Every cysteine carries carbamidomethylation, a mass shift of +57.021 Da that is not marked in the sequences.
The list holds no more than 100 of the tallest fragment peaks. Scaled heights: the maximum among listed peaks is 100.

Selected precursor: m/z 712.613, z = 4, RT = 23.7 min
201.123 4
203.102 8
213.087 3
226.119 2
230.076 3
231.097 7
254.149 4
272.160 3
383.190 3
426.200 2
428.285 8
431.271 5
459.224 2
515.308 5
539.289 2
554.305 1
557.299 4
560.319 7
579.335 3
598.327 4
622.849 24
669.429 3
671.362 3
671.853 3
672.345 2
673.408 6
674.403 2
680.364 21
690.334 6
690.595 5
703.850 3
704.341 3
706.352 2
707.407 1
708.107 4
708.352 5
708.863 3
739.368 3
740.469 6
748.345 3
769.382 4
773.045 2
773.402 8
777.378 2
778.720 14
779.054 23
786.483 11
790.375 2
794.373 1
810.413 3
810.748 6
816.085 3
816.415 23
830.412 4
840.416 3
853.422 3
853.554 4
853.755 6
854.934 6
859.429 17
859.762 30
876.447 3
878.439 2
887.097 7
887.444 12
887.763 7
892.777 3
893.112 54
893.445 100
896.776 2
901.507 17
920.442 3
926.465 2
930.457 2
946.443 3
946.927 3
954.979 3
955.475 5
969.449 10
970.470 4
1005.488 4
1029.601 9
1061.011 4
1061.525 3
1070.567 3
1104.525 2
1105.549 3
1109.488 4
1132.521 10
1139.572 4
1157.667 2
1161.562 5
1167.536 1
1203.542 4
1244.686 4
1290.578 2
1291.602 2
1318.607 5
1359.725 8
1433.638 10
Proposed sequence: AVTELGRPDAEYWN[Deamidated]SQKDLLEQKR
Conf.: very strong
Calculated monoisotopic mass: 2846.4199 Da
Neutral mass: 2846.423 Da
Stretches of unproven order: A1-V2, G6-R7, P8-D9, A10-E11, Q22-R24
Peak labels: {"893.445": "y22³⁺ 13C", "893.112": "y22³⁺", "859.762": "y21³⁺ 13C", "622.849": "y10²⁺", "779.054": "y19³⁺ 13C", "816.415": "y20³⁺", "680.364": "y11²⁺", "859.429": "y21³⁺", "901.507": "y7", "778.720": "y19³⁺", "786.483": "y6", "1029.601": "y8", "1359.725": "y11", "773.402": "y12²⁺", "203.102": "internal-TE-CO", "560.319": "y4", "231.097": "internal-TE", "673.408": "y5", "854.934": "y13²⁺", "431.271": "y3", "708.352": "p-NH3⁴⁺", "955.475": "y15²⁺ 13C", "515.308": "y8²⁺", "1061.011": "y17²⁺", "254.149": "b3-H2O", "201.123": "internal-VT", "1139.572": "b11", "1244.686": "y10", "708.107": "p-H2O⁴⁺", "383.190": "b4-H2O", "272.160": "b3", "671.853": "y11-NH3²⁺", "579.335": "y9²⁺", "213.087": "internal-PD", "954.979": "y15²⁺", "671.362": "y11-H2O²⁺", "1157.667": "y9"}

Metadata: Biological source: Homo sapiens. The study asks which proteins human primary monocyte-derived macrophages secrete in extracellular vesicles during influenza A virus infection. Vesicles were isolated from macrophage culture supernatants and analysed by LC-MS/MS. Sample details: material: extracellular vesicles from monocyte-derived macrophages. The fragmentation method was HCD.